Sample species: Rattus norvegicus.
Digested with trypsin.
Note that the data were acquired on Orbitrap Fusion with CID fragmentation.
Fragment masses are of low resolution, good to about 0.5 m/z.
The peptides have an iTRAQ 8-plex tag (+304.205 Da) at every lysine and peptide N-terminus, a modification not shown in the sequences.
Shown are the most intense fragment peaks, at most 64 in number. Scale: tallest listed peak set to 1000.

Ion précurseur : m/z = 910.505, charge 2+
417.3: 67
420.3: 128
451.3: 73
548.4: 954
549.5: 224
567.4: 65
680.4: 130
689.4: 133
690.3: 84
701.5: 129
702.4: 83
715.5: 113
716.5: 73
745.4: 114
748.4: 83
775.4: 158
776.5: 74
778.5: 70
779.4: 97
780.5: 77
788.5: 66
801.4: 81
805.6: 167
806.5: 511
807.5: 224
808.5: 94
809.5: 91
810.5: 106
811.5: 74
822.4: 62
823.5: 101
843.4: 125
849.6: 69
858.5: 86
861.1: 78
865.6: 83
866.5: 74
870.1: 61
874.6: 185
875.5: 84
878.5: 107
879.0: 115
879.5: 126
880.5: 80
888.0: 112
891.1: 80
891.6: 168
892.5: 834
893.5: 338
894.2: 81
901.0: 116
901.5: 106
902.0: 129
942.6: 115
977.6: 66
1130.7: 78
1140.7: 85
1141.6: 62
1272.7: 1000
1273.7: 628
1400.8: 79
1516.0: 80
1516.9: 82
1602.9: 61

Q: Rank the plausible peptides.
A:
  DFIYVSQDPK: 0.99

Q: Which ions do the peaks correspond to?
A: 451.3 y1; 548.4 y2; 878.5 y5; 977.6 y6; 1140.7 y7; 1400.8 y9; 420.3 b1; 567.4 b2; 680.4 b3; 942.6 b5; 1272.7 b8; 901.5 precursor-18(2+); 549.5 y2 M+1; 1141.6 y7 M+1; 1273.7 b8 M+1

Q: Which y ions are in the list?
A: y1, y2, y5, y6, y7 and y9.